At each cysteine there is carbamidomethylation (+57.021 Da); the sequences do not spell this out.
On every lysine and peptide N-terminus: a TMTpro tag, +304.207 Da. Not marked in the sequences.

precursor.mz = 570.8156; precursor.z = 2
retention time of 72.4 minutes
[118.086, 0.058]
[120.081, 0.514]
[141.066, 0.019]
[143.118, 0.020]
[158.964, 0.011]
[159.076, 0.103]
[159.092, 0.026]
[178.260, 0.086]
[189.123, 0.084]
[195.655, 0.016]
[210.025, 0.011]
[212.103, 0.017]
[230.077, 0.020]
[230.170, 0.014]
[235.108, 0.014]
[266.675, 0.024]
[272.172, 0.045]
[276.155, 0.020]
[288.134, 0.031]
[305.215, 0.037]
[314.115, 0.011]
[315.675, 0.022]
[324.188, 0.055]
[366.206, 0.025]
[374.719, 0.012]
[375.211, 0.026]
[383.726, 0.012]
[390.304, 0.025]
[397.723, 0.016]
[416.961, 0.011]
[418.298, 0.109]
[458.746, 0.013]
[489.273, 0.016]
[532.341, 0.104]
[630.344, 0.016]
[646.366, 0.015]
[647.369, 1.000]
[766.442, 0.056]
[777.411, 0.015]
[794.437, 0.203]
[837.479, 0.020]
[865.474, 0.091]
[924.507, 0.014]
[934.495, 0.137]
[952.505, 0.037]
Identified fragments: 118.086 (y1 +V), 189.123 (y2 +A), 276.155 (y3 +S), 418.298 (b1 +L), 532.341 (b2 +N), 647.369 (b3 +D), 794.437 (b4 +F), 865.474 (b5 +A), 952.505 (b6 +S), 630.344 (b3-NH3), 777.411 (b4-NH3), 934.495 (b6-H2O), 390.304 (a1), 766.442 (a4), 837.479 (a5), 924.507 (a6), 141.066 (internal-AS-H2O), 159.076 (internal-AS), 230.077 (internal-ND), 120.081 (imm(F)), 305.215 (tag ion)
Leading candidate: LNDFASAV
Confidence: 99%
PTMs: only the fixed ones
Calculated mass: 1139.6147 Da
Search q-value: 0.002
Protein: Cytochrome c oxidase subunit 5A, mitochondrial (Cox5a, P12787)
Protein positions: 95-102
Organism: Mus musculus
Observed mass: 1139.617 Da
Termini: one end was not made by the enzyme
Order not shown by the fragments: none

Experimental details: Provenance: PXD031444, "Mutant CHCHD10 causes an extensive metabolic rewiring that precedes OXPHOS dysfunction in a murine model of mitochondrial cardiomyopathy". Organism of origin: Mus musculus. The sample: material: heart. Proteins were subjected to digestion with trypsin. Which instrument and fragmentation? Orbitrap Fusion Lumos and HCD.